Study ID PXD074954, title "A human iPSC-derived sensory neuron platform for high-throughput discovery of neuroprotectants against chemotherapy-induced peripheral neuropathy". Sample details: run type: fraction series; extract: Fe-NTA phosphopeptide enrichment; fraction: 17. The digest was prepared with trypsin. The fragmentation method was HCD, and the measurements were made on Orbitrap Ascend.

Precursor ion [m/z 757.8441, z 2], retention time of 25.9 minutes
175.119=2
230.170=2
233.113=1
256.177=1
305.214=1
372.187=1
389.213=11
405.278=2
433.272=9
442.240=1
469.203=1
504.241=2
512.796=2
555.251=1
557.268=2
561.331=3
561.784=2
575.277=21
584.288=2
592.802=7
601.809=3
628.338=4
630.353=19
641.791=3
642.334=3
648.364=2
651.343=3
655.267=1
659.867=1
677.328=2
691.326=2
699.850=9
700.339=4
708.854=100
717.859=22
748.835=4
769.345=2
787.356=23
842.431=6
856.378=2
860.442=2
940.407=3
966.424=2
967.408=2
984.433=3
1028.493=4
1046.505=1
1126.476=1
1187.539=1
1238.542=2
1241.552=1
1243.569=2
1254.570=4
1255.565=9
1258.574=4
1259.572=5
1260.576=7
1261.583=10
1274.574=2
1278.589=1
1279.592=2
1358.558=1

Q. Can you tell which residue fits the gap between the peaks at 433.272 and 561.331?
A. It works out to 128.059, which fits glutamine (Q) (residue mass 128.059).

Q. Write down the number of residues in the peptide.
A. 10 residues in total.

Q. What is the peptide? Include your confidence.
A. [+304.2071]-QQS[+79.9663]PDADRVD
Confidence: 0.99

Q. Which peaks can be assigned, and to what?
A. {"y2": 233.11, "internal RV": 256.18, "cleaved tag": 305.21, "y3-NH3": 372.19, "y3": 389.21, "a1": 405.28, "b1": 433.27, "internal ADRV": 442.24, "y4": 504.24, "internal PDADR": 555.25, "y5-H2O": 557.27, "b2": 561.33, "y5": 575.28, "b8-H3PO4^2+": 592.80, "b3-H3PO4": 630.35, "b8^2+": 641.79, "b9-H3PO4^2+": 642.33, "b9^2+": 691.33, "a3": 700.34, "prec-H3PO4^2+": 708.85, "prec-H2O^2+": 748.84, "y7-H2O": 769.35, "y7": 787.36, "b5-H3PO4": 842.43, "y8-H3PO4": 856.38, "b5": 940.41, "y9-H3PO4": 984.43, "b7-H3PO4": 1028.49, "b7": 1126.48}

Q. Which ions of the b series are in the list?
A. b1, b2, b5, b7, b8 and b9.

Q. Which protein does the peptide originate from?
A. Protein FAM118A (FAM118A, Q9NWS6), residues 309 to 318.

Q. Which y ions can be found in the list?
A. y2, y3, y4, y5 and y7.

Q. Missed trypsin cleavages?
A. The number of missed sites is 1: after R8.